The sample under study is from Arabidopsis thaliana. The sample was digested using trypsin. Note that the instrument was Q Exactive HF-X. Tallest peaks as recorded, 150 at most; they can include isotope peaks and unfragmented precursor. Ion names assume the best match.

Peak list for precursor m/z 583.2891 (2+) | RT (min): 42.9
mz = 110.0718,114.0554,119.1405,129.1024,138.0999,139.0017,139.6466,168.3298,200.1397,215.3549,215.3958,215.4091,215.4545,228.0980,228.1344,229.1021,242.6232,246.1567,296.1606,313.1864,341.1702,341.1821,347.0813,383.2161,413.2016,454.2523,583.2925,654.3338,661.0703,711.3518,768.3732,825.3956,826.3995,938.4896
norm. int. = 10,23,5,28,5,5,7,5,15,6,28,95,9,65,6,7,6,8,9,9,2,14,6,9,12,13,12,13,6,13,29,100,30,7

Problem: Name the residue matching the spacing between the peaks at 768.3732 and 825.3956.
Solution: The spacing of 57.0224 matches glycine (G), whose residue mass is 57.0215.

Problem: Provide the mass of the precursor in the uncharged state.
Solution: It is 1164.564 Da, since (m/z − 1.00728) × 2 gives that value.

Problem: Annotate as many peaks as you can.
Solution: 246.16 = y_2 +AR, 383.22 = y_3 +H, 454.25 = y_4 +A, 654.33 = y_6 +AE, 711.35 = y_7 +G, 768.37 = y_8 +G, 825.40 = y_9 +G, 413.20 = y_9(2+), 938.49 = y_10 +L, 114.06 = b_1 +[Acetyl]-A, 228.10 = b_2 +N, 341.18 = b_3 +L, 313.19 = a_3, 583.29 = prec(2+), 200.14 = int. NL-CO, 228.13 = int. NL, 110.07 = imm(H), 229.10 = b_2 iso1, 826.40 = y_9 iso1

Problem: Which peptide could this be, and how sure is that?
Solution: [Acetyl]-ANLGGGAEAHAR
Match probability: 0.99
Other candidates: none